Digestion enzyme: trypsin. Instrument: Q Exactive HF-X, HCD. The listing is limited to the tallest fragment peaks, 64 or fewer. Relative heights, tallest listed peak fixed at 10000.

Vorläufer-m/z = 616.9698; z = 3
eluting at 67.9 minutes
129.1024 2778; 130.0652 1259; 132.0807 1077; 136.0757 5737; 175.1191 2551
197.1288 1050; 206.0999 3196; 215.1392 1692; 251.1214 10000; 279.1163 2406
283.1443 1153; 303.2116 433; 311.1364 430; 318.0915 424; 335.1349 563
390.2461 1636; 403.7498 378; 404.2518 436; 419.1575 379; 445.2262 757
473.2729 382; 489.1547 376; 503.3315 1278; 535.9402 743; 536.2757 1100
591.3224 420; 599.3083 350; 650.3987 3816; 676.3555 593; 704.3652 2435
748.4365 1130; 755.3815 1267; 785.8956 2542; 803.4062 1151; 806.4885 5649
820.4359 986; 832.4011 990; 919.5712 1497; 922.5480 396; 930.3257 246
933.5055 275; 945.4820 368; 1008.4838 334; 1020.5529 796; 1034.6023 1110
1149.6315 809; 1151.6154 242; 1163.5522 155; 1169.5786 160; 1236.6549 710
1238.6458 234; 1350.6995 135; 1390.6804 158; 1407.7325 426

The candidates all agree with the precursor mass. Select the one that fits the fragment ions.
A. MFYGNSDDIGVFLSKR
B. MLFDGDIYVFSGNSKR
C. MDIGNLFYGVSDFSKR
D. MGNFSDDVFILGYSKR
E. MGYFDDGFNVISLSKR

Option A: MFYGNSDDIGVFLSKR. Matched b and y ion counts: 17 for A, 3 for B, 3 for C, 3 for D and 5 for E.

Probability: 0.99
Interpreted peaks:
175.1191 → y1
303.2116 → y2
390.2461 → y3
503.3315 → y4
650.3987 → y5
806.4885 → y7
403.7498 → y7^2
919.5712 → y8
1034.6023 → y9
1149.6315 → y10
1236.6549 → y11
1350.6995 → y12
1407.7325 → y13
704.3652 → y13^2
785.8956 → y14^2
279.1163 → b2
930.3257 → b8
1390.6804 → y13-NH3
251.1214 → a2
283.1443 → internal-FY-CO
311.1364 → internal-FY
318.0915 → internal-SDD
335.1349 → internal-YGN
136.0757 → Imm-Y